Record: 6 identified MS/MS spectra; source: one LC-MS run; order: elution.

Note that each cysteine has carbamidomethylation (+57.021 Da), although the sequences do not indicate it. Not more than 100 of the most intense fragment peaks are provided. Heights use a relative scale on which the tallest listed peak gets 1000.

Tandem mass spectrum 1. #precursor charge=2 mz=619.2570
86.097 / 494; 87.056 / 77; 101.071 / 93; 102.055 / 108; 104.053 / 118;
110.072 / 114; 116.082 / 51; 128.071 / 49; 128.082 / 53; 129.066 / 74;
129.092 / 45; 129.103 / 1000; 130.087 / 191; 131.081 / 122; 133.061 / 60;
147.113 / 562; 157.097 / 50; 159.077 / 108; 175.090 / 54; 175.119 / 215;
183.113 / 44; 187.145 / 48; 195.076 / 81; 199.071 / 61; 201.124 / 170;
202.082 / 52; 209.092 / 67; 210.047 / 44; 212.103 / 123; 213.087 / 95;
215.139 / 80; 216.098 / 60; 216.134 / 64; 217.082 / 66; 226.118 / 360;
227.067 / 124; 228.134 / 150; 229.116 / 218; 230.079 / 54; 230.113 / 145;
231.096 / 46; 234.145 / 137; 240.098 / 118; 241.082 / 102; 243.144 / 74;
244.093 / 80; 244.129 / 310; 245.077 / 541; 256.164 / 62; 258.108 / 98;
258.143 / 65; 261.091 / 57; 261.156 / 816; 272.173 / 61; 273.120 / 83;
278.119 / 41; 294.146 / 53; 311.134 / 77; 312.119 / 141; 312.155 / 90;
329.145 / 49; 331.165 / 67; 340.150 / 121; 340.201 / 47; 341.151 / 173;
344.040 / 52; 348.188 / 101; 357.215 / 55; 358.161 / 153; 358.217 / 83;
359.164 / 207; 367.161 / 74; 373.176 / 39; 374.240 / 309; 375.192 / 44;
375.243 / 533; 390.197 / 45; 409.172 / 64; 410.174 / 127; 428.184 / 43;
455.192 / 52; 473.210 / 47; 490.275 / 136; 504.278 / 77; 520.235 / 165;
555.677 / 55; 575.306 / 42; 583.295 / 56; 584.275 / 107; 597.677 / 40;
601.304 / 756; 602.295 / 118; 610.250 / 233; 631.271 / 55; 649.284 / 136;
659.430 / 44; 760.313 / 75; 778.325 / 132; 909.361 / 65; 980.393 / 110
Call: QEAMEEGDNSK (confidence 0.99)
Modified residues: none
Chemical formula: C47H76N14O23S
Calculated monoisotopic mass: 1236.4928 Da
Precursor mass error: +5.3 ppm
Protein match: Actin-related protein 4 (swsn-6, Q9N4N4)
Species: Caenorhabditis elegans
Interpreted peaks: 147.113 y1 +K, 234.145 y2 +S, 348.188 y3 +N, 520.235 y5 +GD, 649.284 y6 +E, 778.325 y7 +E, 909.361 y8 +M, 980.393 y9 +A, 258.108 b2 +QE, 329.145 b3 +A, 129.103 y1-H2O, 130.087 y1-NH3, 216.134 y2-H2O, 331.165 y3-NH3, 631.271 y6-H2O, 760.313 y7-H2O, 240.098 b2-H2O, 241.082 b2-NH3, 311.134 b3-H2O, 312.119 b3-NH3, 101.071 a1, 230.113 a2, 610.250 precursor-H2O(2+), 87.056 Imm-N, 102.055 Imm-E, 104.053 Imm-M

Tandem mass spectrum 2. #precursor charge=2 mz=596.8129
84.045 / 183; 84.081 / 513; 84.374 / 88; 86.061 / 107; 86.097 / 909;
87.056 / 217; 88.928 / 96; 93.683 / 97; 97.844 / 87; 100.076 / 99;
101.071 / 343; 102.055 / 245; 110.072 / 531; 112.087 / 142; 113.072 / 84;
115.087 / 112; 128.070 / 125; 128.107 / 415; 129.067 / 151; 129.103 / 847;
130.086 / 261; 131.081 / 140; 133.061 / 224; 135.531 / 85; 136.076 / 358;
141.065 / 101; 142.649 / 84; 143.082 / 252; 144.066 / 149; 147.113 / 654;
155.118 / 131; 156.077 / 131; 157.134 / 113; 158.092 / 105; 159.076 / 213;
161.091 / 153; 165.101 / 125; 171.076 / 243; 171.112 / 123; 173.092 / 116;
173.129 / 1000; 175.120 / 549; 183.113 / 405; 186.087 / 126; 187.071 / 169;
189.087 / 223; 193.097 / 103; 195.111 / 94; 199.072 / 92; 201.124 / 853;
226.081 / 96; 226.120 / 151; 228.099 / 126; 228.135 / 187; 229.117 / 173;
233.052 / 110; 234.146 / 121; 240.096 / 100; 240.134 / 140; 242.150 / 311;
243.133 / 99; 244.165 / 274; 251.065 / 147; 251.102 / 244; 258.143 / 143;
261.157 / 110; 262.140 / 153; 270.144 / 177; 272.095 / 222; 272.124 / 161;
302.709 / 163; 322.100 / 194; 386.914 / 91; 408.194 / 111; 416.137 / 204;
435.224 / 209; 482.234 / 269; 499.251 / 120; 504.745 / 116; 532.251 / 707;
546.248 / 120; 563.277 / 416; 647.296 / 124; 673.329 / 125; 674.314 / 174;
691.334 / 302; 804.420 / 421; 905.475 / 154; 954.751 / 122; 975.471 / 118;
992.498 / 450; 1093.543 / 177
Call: VTSTLQQNSSK (confidence 0.99)
Modified residues: none
Chemical formula: C48H85N15O20
Calculated monoisotopic mass: 1191.6095 Da
Precursor mass error: +1.4 ppm
Protein match: Mitochondrial proton/calcium exchanger protein (letm-1, Q9XVM0)
Species: Caenorhabditis elegans
Interpreted peaks: 147.113 y1 +K, 234.146 y2 +S, 435.224 y4 +NS, 563.277 y5 +Q, 691.334 y6 +Q, 804.420 y7 +L, 905.475 y8 +T, 992.498 y9 +S, 1093.543 y10 +T, 201.124 b2 +VT, 129.103 y1-H2O, 130.086 y1-NH3, 546.248 y5-NH3, 673.329 y6-H2O, 674.314 y6-NH3, 975.471 y9-NH3, 183.113 b2-H2O, 270.144 b3-H2O, 173.129 a2, 84.045 Imm-Q-NH3, 84.081 Imm-K-NH3, 86.097 Imm-L/I, 87.056 Imm-N, 101.071 Imm-Q

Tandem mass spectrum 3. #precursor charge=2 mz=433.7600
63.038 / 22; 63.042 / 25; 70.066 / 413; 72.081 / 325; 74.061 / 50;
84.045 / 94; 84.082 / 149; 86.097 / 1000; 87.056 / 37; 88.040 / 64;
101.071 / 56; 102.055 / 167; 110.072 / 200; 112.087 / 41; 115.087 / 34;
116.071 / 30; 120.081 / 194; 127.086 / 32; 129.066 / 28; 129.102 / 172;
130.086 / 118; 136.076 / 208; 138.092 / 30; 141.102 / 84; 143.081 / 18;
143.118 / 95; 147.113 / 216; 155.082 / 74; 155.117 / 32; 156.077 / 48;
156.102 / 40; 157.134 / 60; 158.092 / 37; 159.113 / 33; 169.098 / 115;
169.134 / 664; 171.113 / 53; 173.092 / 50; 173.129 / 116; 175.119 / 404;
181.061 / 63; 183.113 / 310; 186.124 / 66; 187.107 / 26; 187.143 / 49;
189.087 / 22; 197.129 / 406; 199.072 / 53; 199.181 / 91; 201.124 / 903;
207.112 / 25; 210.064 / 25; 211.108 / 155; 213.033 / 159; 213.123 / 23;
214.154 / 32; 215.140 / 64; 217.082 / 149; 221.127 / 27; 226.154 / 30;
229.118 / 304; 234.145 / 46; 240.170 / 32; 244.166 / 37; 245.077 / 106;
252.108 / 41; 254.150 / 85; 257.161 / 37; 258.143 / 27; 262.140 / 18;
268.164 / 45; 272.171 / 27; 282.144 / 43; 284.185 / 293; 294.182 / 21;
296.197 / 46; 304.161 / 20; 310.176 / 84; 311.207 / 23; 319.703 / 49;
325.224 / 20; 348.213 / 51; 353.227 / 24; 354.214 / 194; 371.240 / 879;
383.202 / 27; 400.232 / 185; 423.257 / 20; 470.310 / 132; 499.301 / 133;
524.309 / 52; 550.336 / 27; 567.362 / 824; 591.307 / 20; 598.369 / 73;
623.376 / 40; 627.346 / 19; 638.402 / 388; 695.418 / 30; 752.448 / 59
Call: EVAPVPVR (confidence 0.99)
Modified residues: none
Chemical formula: C39H67N11O11
Calculated monoisotopic mass: 865.5022 Da
Precursor mass error: +3.8 ppm
Protein match: Alpha-mannosidase (aman-2, Q2PJ74)
Species: Caenorhabditis elegans
Interpreted peaks: 175.119 y1 +R, 371.240 y3 +PV, 470.310 y4 +V, 567.362 y5 +P, 284.185 y5(2+), 638.402 y6 +A, 319.703 y6(2+), 229.118 b2 +EV, 158.092 y1-NH3, 257.161 y2-NH3, 353.227 y3-H2O, 354.214 y3-NH3, 550.336 y5-NH3, 211.108 b2-H2O, 282.144 b3-H2O, 102.055 a1, 201.124 a2, 141.102 internal-AP-CO, 143.118 internal-VA-CO, 169.098 internal-AP, 169.134 internal-PV-CO, 171.113 internal-VA, 197.129 internal-PV, 268.164 internal-VAP, 294.182 internal-PVP, 296.197 internal-VPV, 70.066 Imm-P, 72.081 Imm-V, 84.045 Imm-E-H2O, 112.087 Imm-R-NH3

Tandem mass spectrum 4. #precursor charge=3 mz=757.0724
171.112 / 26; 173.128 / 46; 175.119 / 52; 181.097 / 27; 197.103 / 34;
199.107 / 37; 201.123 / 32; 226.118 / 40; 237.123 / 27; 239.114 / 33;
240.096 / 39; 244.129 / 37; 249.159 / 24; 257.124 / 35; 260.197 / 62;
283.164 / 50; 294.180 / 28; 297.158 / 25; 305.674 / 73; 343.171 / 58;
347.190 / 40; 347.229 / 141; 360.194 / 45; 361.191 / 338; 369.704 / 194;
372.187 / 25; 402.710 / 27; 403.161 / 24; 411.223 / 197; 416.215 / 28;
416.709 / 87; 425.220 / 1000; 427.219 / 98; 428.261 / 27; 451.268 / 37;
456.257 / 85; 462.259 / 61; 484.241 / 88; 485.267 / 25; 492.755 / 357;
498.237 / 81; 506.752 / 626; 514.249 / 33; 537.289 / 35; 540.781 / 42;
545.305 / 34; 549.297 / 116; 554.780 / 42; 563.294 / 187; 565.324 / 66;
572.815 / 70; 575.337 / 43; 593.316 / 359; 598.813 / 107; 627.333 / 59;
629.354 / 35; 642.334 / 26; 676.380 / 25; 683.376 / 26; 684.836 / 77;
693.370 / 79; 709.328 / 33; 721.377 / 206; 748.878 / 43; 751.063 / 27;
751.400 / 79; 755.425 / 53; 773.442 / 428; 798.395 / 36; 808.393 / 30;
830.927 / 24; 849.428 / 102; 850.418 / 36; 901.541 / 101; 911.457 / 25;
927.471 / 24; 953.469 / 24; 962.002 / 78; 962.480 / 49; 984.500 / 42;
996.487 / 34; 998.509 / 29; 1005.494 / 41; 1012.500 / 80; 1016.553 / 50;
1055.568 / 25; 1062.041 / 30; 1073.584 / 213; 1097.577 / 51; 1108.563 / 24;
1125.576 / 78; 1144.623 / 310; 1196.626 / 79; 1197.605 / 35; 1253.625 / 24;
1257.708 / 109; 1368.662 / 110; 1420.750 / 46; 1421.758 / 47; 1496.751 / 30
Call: GRELHQQYLAGDKPTLDSLK (confidence 0.99)
Modified residues: none
Chemical formula: C99H161N29O32
Calculated monoisotopic mass: 2268.1862 Da
Precursor mass error: +4.0 ppm
Protein match: Fatty-acid and retinol-binding protein 2 (far-2, P34383)
Species: Caenorhabditis elegans
Interpreted peaks: 260.197 y2 +LK, 347.229 y3 +S, 462.259 y4 +D, 575.337 y5 +L, 676.380 y6 +T, 773.442 y7 +P, 901.541 y8 +K, 451.268 y8(2+), 1016.553 y9 +D, 1073.584 y10 +G, 537.289 y10(2+), 1144.623 y11 +A, 572.815 y11(2+), 1257.708 y12 +L, 629.354 y12(2+), 1420.750 y13 +Y, 343.171 b3 +GRE, 456.257 b4 +L, 593.316 b5 +H, 297.158 b5(2+), 721.377 b6 +Q, 361.191 b6(2+), 849.428 b7 +Q, 425.220 b7(2+), 1012.500 b8 +Y, 506.752 b8(2+), 1125.576 b9 +L, 563.294 b9(2+), 1196.626 b10 +A, 598.813 b10(2+), 1253.625 b11 +G, 627.333 b11(2+), 1368.662 b12 +D, 684.836 b12(2+), 1496.751 b13 +K, 748.878 b13(2+), 962.002 b17(2+), 1005.494 b18(2+) +S, 1062.041 b19(2+) +L, 755.425 y7-H2O, 1055.568 y10-H2O, 1097.577 y19-H2O(2+), 197.103 b2-NH3, 416.215 b7-H2O(2+), 416.709 b7-NH3(2+), 498.237 b8-NH3(2+), 1108.563 b9-NH3, 554.780 b9-NH3(2+), 953.469 b17-NH3(2+), 996.487 b18-H2O(2+), 428.261 a4, 565.324 a5, 984.500 a8, 751.063 precursor-H2O(3+), 751.400 precursor-NH3(3+), 171.112 internal-PT-CO, 173.128 internal-SL-CO, 181.097 internal-PT-H2O, 199.107 internal-PT, 201.123 internal-SL, 244.129 internal-DK, 257.124 internal-QQ, 372.187 internal-AGDK, 427.219 internal-PTLD, 514.249 internal-PTLDS, 1421.758 y13 isotope

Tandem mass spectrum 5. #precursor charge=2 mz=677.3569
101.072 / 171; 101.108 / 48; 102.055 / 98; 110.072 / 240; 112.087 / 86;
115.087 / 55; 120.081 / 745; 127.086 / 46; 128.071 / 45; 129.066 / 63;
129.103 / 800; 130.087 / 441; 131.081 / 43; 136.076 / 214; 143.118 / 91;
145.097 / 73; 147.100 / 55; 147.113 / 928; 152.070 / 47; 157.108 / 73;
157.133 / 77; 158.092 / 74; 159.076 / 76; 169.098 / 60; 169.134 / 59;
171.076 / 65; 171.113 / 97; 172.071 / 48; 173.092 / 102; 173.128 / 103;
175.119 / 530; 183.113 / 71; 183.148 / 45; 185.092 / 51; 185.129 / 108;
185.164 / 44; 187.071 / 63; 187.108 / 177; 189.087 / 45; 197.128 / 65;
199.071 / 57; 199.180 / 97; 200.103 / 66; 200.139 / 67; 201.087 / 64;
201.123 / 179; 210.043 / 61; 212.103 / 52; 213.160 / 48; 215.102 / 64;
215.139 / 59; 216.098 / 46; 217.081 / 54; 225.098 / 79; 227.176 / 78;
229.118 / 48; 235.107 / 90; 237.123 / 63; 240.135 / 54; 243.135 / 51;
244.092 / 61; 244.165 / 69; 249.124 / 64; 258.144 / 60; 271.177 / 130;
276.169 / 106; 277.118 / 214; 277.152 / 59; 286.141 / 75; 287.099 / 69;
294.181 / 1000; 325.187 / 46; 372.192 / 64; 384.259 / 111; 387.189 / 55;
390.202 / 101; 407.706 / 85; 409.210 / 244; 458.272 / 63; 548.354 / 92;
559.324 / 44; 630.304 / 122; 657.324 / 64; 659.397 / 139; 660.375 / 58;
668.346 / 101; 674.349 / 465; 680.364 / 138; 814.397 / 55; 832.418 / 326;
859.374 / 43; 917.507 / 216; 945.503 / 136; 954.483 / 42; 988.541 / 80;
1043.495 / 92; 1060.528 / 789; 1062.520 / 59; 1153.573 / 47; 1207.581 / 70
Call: RSTLTDTGIDFK (confidence 0.99)
Modified residues: none
Chemical formula: C58H96N16O21
Calculated monoisotopic mass: 1352.6936 Da
Precursor mass error: +4.2 ppm
Protein match: ADP-ribosylation factor-related protein 1 (CELE_R186.3, Q22013)
Species: Caenorhabditis elegans
Interpreted peaks: 147.113 y1 +K, 294.181 y2 +F, 409.210 y3 +D, 680.364 y6 +TGI, 458.272 b4, 559.324 b5 +T, 674.349 b6 +D, 832.418 b8 +TG, 945.503 b9 +I, 1060.528 b10 +D, 129.103 y1-H2O, 130.087 y1-NH3, 276.169 y2-H2O, 277.152 y2-NH3, 657.324 b6-NH3, 814.397 b8-H2O, 407.706 b8-H2O(2+), 1043.495 b10-NH3, 917.507 a9, 668.346 precursor-H2O(2+), 131.081 internal-TG-CO, 143.118 internal-GI-CO, 159.076 internal-TG, 171.076 internal-ST-H2O, 171.113 internal-GI, 189.087 internal-ST, 197.128 internal-TL-H2O, 199.071 internal-TD-H2O, 201.123 internal-ID-CO, 215.139 internal-TL, 217.081 internal-TD, 229.118 internal-ID, 286.141 internal-GID, 387.189 internal-DTGI, 101.108 Imm-K, 112.087 Imm-R-NH3, 120.081 Imm-F

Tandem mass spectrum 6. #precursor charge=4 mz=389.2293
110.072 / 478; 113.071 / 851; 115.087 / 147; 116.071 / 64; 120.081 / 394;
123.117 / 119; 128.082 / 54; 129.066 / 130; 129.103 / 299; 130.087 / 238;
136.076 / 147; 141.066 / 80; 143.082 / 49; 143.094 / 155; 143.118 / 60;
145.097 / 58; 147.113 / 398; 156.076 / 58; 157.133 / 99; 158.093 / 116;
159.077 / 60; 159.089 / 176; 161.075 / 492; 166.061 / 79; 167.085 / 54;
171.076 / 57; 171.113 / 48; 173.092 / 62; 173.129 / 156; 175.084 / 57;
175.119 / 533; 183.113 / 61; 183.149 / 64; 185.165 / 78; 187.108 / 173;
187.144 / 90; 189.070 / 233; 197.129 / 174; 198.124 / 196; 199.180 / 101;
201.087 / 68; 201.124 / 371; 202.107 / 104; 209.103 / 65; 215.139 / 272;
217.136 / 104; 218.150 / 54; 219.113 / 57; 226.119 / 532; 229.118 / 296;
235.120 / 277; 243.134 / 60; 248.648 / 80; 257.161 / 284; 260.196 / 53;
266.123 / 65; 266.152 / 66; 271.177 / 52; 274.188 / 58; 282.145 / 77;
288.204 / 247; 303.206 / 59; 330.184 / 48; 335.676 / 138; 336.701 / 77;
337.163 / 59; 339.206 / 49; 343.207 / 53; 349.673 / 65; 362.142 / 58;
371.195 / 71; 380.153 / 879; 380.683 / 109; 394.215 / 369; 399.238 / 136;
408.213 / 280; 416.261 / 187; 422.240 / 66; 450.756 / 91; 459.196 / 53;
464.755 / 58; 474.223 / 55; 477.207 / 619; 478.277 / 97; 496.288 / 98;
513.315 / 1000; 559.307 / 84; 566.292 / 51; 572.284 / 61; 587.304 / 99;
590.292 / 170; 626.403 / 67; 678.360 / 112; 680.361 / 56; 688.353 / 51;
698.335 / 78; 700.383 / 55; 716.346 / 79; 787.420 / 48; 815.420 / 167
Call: VEIAHQHLIPQLR (confidence 0.99)
Modified residues: none
Chemical formula: C70H116N22O18
Calculated monoisotopic mass: 1552.8838 Da
Precursor mass error: +2.8 ppm
Protein match: Lon protease homolog, mitochondrial (lonp-1, O44952)
Species: Caenorhabditis elegans
Interpreted peaks: 175.119 y1 +R, 288.204 y2 +L, 416.261 y3 +Q, 513.315 y4 +P, 257.161 y4(2+), 626.403 y5 +I, 229.118 b2 +VE, 678.360 b6, 815.420 b7 +H, 408.213 b7(2+), 464.755 b8(2+) +L, 158.093 y1-NH3, 271.177 y2-NH3, 399.238 y3-NH3, 496.288 y4-NH3, 248.648 y4-NH3(2+), 201.124 a2, 787.420 a7, 337.163 internal-AHQ, 339.206 internal-IPQ, 474.223 internal-AHQH, 110.072 Imm-H

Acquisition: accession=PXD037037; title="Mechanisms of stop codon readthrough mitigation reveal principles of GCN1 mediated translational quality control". Species listed for the study: Caenorhabditis elegans and Homo sapiens. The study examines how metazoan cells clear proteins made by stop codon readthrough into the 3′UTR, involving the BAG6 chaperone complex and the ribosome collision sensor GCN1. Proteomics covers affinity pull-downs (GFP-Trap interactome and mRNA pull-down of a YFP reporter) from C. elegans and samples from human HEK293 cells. Proteins were digested with trypsin. Which instrument and fragmentation? Q Exactive HF and HCD.